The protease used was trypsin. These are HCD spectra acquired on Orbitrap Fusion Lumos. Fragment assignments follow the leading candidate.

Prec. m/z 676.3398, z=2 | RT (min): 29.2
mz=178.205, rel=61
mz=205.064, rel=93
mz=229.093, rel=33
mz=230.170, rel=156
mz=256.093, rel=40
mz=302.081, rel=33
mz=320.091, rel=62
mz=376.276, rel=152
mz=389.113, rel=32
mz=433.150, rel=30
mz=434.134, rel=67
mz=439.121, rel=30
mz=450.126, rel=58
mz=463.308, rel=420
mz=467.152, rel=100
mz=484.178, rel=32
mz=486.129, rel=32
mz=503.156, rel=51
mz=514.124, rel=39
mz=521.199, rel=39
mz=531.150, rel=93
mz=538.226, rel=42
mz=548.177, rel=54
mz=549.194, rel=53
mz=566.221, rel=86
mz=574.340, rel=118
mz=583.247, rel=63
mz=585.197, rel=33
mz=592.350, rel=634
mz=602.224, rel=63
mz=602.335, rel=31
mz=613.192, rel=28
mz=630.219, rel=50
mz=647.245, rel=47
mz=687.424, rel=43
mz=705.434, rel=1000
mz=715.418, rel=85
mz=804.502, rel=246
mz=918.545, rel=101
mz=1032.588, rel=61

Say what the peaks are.
376.276 -> y1, 463.308 -> y2, 592.350 -> y3, 705.434 -> y4, 804.502 -> y5, 918.545 -> y6, 1032.588 -> y7, 205.064 -> b2, 320.091 -> b3, 434.134 -> b4, 548.177 -> b5, 647.245 -> b6, 574.340 -> y3-18, 687.424 -> y4-18, 256.093 -> b3-64, 302.081 -> b3-18, 484.178 -> b5-64, 531.150 -> b5-17, 583.247 -> b6-64, 630.219 -> b6-17, 229.093 -> int NN, 230.170 -> tag ion

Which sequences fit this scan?
#1 M(ox)GDNNVIESK(tmt) (99%)